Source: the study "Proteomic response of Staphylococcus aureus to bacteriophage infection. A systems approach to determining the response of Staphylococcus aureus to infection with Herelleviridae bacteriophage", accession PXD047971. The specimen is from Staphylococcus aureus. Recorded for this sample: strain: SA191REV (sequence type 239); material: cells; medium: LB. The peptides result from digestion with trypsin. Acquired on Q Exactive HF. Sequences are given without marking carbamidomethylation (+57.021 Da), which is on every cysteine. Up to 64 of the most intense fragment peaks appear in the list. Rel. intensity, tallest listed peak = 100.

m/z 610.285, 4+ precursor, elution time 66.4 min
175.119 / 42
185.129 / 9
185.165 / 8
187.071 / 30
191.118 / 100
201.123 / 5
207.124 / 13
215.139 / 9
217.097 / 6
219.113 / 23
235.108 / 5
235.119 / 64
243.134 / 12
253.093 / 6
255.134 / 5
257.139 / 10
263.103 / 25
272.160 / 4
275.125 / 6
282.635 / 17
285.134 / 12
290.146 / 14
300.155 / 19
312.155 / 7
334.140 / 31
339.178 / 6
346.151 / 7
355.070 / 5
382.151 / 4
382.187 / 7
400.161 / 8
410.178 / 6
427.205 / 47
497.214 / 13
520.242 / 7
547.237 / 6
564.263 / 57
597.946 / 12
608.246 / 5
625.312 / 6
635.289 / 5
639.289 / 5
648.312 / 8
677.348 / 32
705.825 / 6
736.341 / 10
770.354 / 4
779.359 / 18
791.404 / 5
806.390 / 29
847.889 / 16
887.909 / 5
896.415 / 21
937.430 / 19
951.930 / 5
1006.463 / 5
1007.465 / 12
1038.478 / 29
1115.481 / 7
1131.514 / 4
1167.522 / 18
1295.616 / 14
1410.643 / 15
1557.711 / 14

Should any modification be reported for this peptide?
No, nothing to report.

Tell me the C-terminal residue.
R (arginine).

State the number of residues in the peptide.
Its length is 20 residues.

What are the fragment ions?
175.119	y1
185.129	int(AL)
187.071	int(DA)
191.118	a2
207.124	int(PH-28)
215.139	int(LE-28)
219.113	b2
235.108	int(FD-28)
235.119	int(PH)
243.134	int(LE)
253.093	int(HD)
257.139	int(HF-28)
263.103	int(FD)
275.125	int(HH)
282.635	y4^2
285.134	int(HF)
290.146	y2
300.155	int(DAL)
334.140	b3
339.178	y5^2
382.187	int(PHF)
400.161	int(HFD)
410.178	y3-17
427.205	y3
497.214	int(PHFD)
520.242	int(FDKE)
547.237	y4-17
564.263	y4
597.946	y14^3
625.312	int(PHFDK)
648.312	y10^2
677.348	y5
705.825	y11^2
770.354	y12-18^2
779.359	y12^2
806.390	y6
847.889	y13^2
887.909	y14-17^2
896.415	y14^2
937.430	y7
951.930	y15-18^2
1006.463	b17^2
1038.478	y8
1167.522	y9
1295.616	y10
1410.643	y11
1557.711	y12

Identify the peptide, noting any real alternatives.
AFDALEPHFDKETMEIHHDR, probability 99%

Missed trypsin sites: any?
Missed after K11; count 1.